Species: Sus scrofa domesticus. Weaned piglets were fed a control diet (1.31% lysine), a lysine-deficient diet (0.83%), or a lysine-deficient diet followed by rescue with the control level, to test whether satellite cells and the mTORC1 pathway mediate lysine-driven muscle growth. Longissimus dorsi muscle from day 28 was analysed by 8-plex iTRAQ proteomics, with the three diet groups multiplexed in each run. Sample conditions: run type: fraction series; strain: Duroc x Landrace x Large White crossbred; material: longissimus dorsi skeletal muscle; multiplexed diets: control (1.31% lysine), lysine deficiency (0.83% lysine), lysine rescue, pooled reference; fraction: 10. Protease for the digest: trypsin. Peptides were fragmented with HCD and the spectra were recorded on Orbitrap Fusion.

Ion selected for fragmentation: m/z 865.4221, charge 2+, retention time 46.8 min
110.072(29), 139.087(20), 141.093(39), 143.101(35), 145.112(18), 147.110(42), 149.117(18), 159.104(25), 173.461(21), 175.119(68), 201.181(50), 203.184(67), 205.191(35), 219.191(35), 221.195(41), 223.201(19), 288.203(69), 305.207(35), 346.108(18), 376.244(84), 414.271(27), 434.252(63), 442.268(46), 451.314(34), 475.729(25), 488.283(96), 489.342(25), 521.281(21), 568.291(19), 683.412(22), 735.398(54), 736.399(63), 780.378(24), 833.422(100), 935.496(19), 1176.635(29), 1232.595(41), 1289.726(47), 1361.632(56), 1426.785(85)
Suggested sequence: (itraq8)-ESMQSM(ox)LDAEIR (0.90); (itraq8)-ESM(ox)QSMLDAEIR (0.10)
Formula: C63[13C]7H120N19[15N]O26S2; Monoisotopic mass: 1728.8329 Da; Explained intensity: 30%; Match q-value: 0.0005; Neutral mass: 1728.830 Da; Residues whose order the peaks leave open: M3-Q4, S5-D8, A9-E10
Annotation, taking the likeliest candidate: 175.119 = y1, 288.203 = y2, 488.283 = y4, 475.729 = y8^2, 434.252 = b1, 521.281 = b2, 780.378 = b4, 833.422 = prec-CH4SO^2, 305.207 = whole tag